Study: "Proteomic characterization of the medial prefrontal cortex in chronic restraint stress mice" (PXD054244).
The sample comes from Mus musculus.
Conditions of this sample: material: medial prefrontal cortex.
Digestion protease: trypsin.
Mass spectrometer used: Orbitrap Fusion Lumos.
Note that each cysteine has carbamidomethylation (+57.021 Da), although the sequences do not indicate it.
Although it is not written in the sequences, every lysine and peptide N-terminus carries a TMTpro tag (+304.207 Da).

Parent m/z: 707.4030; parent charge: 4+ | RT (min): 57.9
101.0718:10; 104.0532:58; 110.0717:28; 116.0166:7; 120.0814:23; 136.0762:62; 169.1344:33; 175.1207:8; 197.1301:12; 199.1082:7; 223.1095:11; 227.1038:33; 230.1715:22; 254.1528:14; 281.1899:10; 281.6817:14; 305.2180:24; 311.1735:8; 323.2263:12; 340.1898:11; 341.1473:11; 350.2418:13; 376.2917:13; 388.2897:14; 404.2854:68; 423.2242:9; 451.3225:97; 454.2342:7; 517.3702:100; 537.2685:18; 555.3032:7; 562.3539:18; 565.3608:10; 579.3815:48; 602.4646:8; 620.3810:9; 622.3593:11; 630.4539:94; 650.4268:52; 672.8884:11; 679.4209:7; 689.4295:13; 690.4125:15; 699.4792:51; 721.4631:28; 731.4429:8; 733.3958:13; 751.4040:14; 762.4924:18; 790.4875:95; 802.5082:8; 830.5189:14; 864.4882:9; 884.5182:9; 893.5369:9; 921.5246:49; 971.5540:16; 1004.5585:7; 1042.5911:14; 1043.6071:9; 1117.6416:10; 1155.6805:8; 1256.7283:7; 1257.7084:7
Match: VLICMPVGGPELTLASYAAQK, probability 0.99
Monoisotopic mass: 2825.5680 Da | Precursor error: +5.2 ppm | Share of listed intensity explained: 70% | Bonds covered: 14 of 20 | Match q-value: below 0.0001
Peak annotations:
* 517.3702 = b2
* 451.3225 = y1
* 790.4875 = b4
* 630.4539 = b3
* 404.2854 = b1
* 136.0762 = imm(Y)
* 104.0532 = imm(M)
* 921.5246 = b5
* 579.3815 = y2
* 227.1038 = internal PE
* 169.1344 = internal PV-28
* 721.4631 = y4
* 305.2180 = tag ion
* 762.4924 = a4
* 562.3539 = y2-17
* 537.2685 = internal PVGGPE
* 971.5540 = y6
* 1042.5911 = y7
* 281.6817 = y2-17^2+
* 254.1528 = internal PVG
* 376.2917 = a1
* 197.1301 = internal PV
* 341.1473 = internal GGPE
* 340.1898 = internal PEL
* 101.0718 = imm(Q)
* 1117.6416 = b7
* 884.5182 = y5
* 893.5369 = a5
* 311.1735 = internal PVGG
* 602.4646 = a3
* 1155.6805 = y8
* 1256.7283 = y9
* 199.1082 = internal PE-28